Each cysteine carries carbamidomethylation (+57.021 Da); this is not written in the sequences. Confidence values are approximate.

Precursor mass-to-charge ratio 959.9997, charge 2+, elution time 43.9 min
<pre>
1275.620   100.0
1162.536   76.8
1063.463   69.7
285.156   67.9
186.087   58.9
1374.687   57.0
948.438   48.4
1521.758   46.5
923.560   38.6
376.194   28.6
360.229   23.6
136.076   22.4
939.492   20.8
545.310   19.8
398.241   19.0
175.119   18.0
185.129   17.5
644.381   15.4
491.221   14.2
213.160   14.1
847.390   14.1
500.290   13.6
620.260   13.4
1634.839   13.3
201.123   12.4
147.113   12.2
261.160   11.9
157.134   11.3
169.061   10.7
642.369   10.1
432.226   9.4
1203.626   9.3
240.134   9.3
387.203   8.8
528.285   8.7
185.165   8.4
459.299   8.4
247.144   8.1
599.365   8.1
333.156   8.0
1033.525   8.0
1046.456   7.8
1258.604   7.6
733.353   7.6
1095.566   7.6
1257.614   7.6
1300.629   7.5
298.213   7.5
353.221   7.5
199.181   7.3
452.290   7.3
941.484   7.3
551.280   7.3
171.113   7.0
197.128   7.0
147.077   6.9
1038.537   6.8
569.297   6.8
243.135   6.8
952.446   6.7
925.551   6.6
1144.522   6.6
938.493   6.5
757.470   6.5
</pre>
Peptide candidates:
1) GQVLFVLVDTNIEDNSR: firm, 99%
Elemental formula: C83H135N23O29; Observed mass: 1917.985 Da; Residues the ladder does not order: G1-Q2, N15-S16
Fragment annotation: b2-NH3 (169.061), y1 (175.119), VL-CO internal (185.165), b2 (186.087), VL internal (213.160), IE internal (243.135), FV internal (247.144), LF internal (261.160), b3 (285.156), VLF internal (360.229), y3 (376.194), b4 (398.241), VLFV internal (459.299), y4 (491.221), b5-NH3 (528.285), b5 (545.310), y5 (620.260), b6 (644.381), y6 (733.353), y7 (847.390), y8 (948.438), y9 (1063.463), y10-H2O (1144.522), y10 (1162.536), y11-H2O (1257.614), y11 (1275.620), y12 (1374.687), y13 (1521.758), y14 (1634.839)

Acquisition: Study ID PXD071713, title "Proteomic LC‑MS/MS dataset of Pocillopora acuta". The sample was obtained from Pocillopora acuta. Sample details: material: whole larvae (pool of 10); time: stage 4 settler. The digesting enzyme was trypsin. MS2 spectra: HCD, acquired on Q Exactive HF.